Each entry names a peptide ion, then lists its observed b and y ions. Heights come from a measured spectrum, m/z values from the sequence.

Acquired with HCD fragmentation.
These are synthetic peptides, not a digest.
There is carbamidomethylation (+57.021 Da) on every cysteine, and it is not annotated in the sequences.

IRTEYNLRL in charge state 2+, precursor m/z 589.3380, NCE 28
<peaks>
132.102: 17 y1
270.192: 26 b2
500.283: 46 b4
523.791: 122 b8++
532.796: 1000 y8++
663.346: 17 b5
678.393: 57 y5
777.389: 41 b6
807.436: 13 y6
890.473: 53 b7
908.484: 123 y7
</peaks>

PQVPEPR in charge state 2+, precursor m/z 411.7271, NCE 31
<peaks>
175.119: 72 y1
226.119: 1000 b2
249.637: 55 y4++
272.172: 752 y2
325.187: 233 b3
401.214: 19 y3
422.240: 3 b4
498.267: 933 y4
551.282: 26 b5
597.336: 579 y5
725.394: 305 y6
</peaks>

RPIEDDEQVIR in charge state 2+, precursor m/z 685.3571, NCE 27
<peaks>
175.119: 607 y1
254.161: 159 b2
492.225: 108 b8++
496.288: 138 b4
515.330: 287 y4
541.759: 96 b9++
607.307: 136 y10++
611.315: 619 b5
644.373: 997 y5
726.342: 1000 b6
759.400: 609 y6
855.384: 239 b7
874.427: 131 y7
983.443: 161 b8
1003.469: 43 y8
1082.511: 213 b9
1116.553: 129 y9
1195.595: 302 b10
1213.606: 529 y10
</peaks>

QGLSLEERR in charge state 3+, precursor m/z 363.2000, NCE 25
<peaks>
166.114: 51 y2++
175.119: 85 y1
186.087: 4 b2
230.635: 183 y3++
295.156: 92 y4++
299.171: 3 b3
331.220: 19 y2
351.698: 249 y5++
386.203: 43 b4
395.214: 1000 y6++
451.756: 182 y7++
457.241: 21 b8++
460.263: 14 y3
480.267: 252 y8++
589.305: 7 y4
</peaks>

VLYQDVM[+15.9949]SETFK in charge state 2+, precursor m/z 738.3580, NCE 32
<peaks>
147.113: 134 y1
213.160: 1000 b2
294.181: 162 y2
376.223: 89 b3
395.229: 283 y3
429.207: 20 y7++
524.271: 110 y4
550.750: 33 y9++
611.304: 440 y5
632.282: 82 y10++
758.339: 434 y6
857.407: 325 y7
972.434: 985 y8
1100.493: 451 y9
1263.556: 518 y10
1376.640: 49 y11
</peaks>

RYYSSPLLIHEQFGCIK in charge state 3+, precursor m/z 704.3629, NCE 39
<peaks>
147.113: 994 y1
260.197: 329 y2
377.680: 107 b6++
420.228: 177 y3
477.249: 424 y4
509.742: 87 y8++
570.267: 103 b4
615.835: 185 b10++
624.317: 264 y5
657.299: 830 b5
680.356: 364 b11++
744.386: 314 b12++
752.376: 120 y6
817.920: 86 b13++
846.431: 83 b14++
867.436: 993 b7
881.419: 288 y7
980.520: 1000 b8
1018.477: 223 y8
1093.604: 638 b9
</peaks>

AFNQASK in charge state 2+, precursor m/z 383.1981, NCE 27
<peaks>
147.113: 62 y1
219.113: 162 b2
234.145: 110 y2
274.145: 11 y5++
305.182: 148 y3
333.156: 6 b3
347.680: 85 y6++
433.241: 87 y4
461.214: 22 b4
547.283: 1000 y5
694.352: 239 y6
</peaks>

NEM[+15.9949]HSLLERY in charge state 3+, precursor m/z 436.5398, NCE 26
<peaks>
182.081: 373 y1
244.093: 37 b2
290.658: 202 y4++
308.113: 23 b5++
338.182: 124 y2
459.246: 140 y7++
467.225: 749 y3
528.187: 18 b4
532.763: 364 y8++
580.309: 1000 y4
597.285: 210 y9++
615.219: 28 b5
693.393: 129 y5
728.303: 30 b6
780.425: 222 y6
917.484: 65 y7
</peaks>

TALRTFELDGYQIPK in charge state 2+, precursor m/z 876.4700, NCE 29
<peaks>
147.113: 109 y1
173.092: 26 b2
244.166: 1000 y2
357.250: 114 y3
442.277: 23 b4
485.308: 21 y4
524.277: 18 b9++
543.325: 13 b5
552.788: 85 b10++
634.320: 65 b11++
648.372: 11 y5
690.393: 22 b6
698.349: 76 b12++
705.393: 90 y6
754.891: 38 b13++
803.417: 15 b14++
819.436: 92 b7
820.420: 31 y7
932.520: 86 b8
933.504: 27 y8
1047.547: 294 b9
1104.568: 213 b10
1209.615: 12 y10
1267.632: 191 b11
1310.663: 13 y11
1395.690: 340 b12
1508.774: 509 b13
</peaks>

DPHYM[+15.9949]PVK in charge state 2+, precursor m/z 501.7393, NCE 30
<peaks>
147.113: 156 y1
213.087: 26 b2
246.181: 6 y2
330.626: 35 b5++
343.234: 96 y3
350.146: 51 b3
379.152: 5 b6++
395.699: 842 y6++
444.226: 1000 y7++
490.269: 42 y4
513.209: 13 b4
653.333: 254 y5
660.245: 67 b5
790.392: 125 y6
856.366: 16 b7
</peaks>

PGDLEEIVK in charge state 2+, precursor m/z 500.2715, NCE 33
<peaks>
147.113: 591 y1
155.081: 292 b2
246.181: 275 y2
270.108: 292 b3
359.265: 90 y3
383.193: 99 b4
488.308: 118 y4
512.235: 117 b5
617.350: 126 y5
641.278: 326 b6
730.435: 176 y6
754.362: 173 b7
845.461: 206 y7
853.430: 42 b8
902.483: 1000 y8
</peaks>